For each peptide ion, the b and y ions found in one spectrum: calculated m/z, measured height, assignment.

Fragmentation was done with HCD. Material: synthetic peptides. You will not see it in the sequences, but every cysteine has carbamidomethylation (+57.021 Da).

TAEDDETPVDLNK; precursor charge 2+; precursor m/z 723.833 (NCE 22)
147.113 : 70 "y1"; 173.092 : 430 "b2"; 261.156 : 220 "y2"; 302.135 : 220 "b3"; 374.240 : 130 "y3";
417.162 : 150 "b4"; 489.267 : 230 "y4"; 532.189 : 140 "b5"; 588.335 : 20 "y5"; 637.791 : 350 "y11(2+)";
661.231 : 170 "b6"; 673.310 : 80 "y12(2+)"; 685.388 : 1000 "y6"; 762.279 : 340 "b7"; 786.436 : 390 "y7";
915.478 : 150 "y8"; 958.400 : 80 "b9"; 1030.505 : 190 "y9"; 1073.427 : 50 "b10"; 1145.532 : 330 "y10";
1186.511 : 80 "b11"; 1274.575 : 280 "y11"; 1300.554 : 30 "b12"; 1345.612 : 10 "y12"

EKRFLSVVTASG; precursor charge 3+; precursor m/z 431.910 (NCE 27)
163.071 : 1000 "y2"; 234.108 : 30 "y3"; 414.246 : 70 "b3"; 430.753 : 140 "b7(2+)"; 480.287 : 180 "b8(2+)";
530.811 : 290 "b9(2+)"; 566.330 : 260 "b10(2+)"; 609.846 : 50 "b11(2+)"; 674.398 : 30 "b5"; 761.430 : 30 "b6";
860.499 : 110 "b7"; 959.567 : 60 "b8"

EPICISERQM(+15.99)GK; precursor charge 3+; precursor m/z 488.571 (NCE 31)
147.113 : 40 "y1"; 204.134 : 40 "y2"; 318.168 : 20 "y5(2+)"; 351.170 : 10 "y3"; 382.690 : 30 "y6(2+)";
426.206 : 450 "y7(2+)"; 482.748 : 400 "y8(2+)"; 562.763 : 1000 "y9(2+)"; 619.305 : 300 "y10(2+)"; 635.329 : 20 "y5";
667.831 : 20 "y11(2+)"; 764.372 : 20 "y6"; 851.404 : 110 "y7"; 964.488 : 30 "y8"

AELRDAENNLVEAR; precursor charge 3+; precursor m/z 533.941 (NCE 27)
175.119 : 40 "y1"; 201.087 : 120 "b2"; 237.637 : 40 "y4(2+)"; 246.156 : 210 "y2"; 294.179 : 20 "y5(2+)";
351.201 : 20 "y6(2+)"; 375.199 : 540 "y3"; 393.193 : 20 "b7(2+)"; 450.215 : 30 "b8(2+)"; 470.272 : 20 "b4";
474.267 : 1000 "y4"; 507.236 : 300 "b9(2+)"; 563.778 : 100 "b10(2+)"; 585.299 : 40 "b5"; 587.351 : 240 "y5";
656.336 : 70 "b6"; 700.368 : 80 "y12(2+)"; 701.394 : 90 "y6"; 785.379 : 170 "b7"; 815.437 : 30 "y7";
899.422 : 160 "b8"; 1013.465 : 330 "b9"

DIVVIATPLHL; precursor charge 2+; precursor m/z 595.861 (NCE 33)
132.102 : 190 "y1"; 229.118 : 1000 "b2"; 269.161 : 540 "y2"; 328.187 : 860 "b3"; 382.245 : 80 "y3";
427.255 : 340 "b4"; 479.298 : 820 "y4"; 580.345 : 330 "y5"; 651.382 : 440 "y6"; 764.466 : 680 "y7";
863.535 : 460 "y8"; 962.603 : 100 "y9"